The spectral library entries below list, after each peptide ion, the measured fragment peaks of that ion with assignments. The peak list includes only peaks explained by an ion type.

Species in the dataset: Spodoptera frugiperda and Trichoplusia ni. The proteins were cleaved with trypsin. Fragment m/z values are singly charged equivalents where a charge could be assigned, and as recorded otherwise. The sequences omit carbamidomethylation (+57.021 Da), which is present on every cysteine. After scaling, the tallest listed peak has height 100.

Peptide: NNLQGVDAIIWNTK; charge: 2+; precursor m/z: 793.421
• 129.102 21 "y1-H2O"
• 130.086 7 "y1-NH3"
• 147.113 17 "y1"
• 201.099 9 "a2"
• 212.067 33 "b2-NH3"
• 216.098 11 "internal NT"
• 229.093 100 "b2"
• 248.161 14 "y2"
• 300.157 9 "internal DAI"
• 325.150 19 "b3-NH3"
• 342.177 35 "b3"
• 362.203 24 "y3"
• 548.282 41 "y4"
• 661.366 25 "y5"
• 960.514 13 "y8"
• 1116.604 17 "y10"
• 1227.640 10 "y11-NH3"
Confidence: 99%

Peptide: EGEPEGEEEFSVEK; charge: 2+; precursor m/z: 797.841
• 129.102 31 "y1-H2O"
• 130.086 18 "y1-NH3"
• 147.113 37 "y1"
• 169.061 41 "b2-H2O"
• 187.071 37 "b2"
• 258.144 29 "y2-H2O"
• 276.154 23 "y2"
• 298.103 19 "b3-H2O"
• 413.167 19 "b4"
• 462.256 26 "y4"
• 609.324 21 "y5"
• 867.408 24 "y7"
• 1053.471 76 "y9"
• 1182.516 37 "y10"
• 1279.567 100 "y11"
Confidence: 99%